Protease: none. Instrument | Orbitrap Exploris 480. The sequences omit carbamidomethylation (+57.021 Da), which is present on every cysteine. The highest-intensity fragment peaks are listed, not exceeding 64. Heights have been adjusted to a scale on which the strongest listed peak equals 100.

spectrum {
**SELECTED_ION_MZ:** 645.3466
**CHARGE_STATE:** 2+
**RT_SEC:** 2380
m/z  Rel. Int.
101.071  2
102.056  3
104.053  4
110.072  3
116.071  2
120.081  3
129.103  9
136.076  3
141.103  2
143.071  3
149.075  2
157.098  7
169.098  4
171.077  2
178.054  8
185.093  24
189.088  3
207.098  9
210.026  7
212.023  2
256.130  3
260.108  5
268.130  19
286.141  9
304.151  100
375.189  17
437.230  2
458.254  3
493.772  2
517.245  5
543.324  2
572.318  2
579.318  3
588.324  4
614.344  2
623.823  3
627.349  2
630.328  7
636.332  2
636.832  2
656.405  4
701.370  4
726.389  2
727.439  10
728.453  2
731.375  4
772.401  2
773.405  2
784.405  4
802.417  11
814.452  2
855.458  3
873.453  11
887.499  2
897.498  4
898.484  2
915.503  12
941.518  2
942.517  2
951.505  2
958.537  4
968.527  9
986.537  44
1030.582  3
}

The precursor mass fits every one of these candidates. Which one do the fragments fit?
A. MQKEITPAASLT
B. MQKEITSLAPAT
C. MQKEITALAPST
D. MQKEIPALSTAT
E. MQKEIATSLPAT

Option C, MQKEITALAPST. How many b and y ions does each candidate match? 5 for A, 5 for B, 13 for C, 4 for D and 6 for E.

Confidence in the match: almost certain
Ion assignments: 207.098 is y2 | 304.151 is y3 | 375.189 is y4 | 1030.582 is y10 | 260.108 is b2 | 517.245 is b4 | 630.328 is b5 | 731.375 is b6 | 802.417 is b7 | 915.503 is b8 | 458.254 is b8 2+ | 986.537 is b9 | 493.772 is b9 2+ | 102.056 is y1-H2O | 189.088 is y2-H2O | 286.141 is y3-H2O | 784.405 is b7-H2O | 897.498 is b8-H2O | 898.484 is b8-NH3 | 968.527 is b9-H2O | 887.499 is a8 | 958.537 is a9 | 636.332 is parent-H2O 2+ | 636.832 is parent-NH3 2+ | 141.103 is internal AP-CO | 157.098 is internal PS-CO | 169.098 is internal AP | 185.093 is internal PS | 256.130 is internal APS | 101.071 is Q immonium | 104.053 is M immonium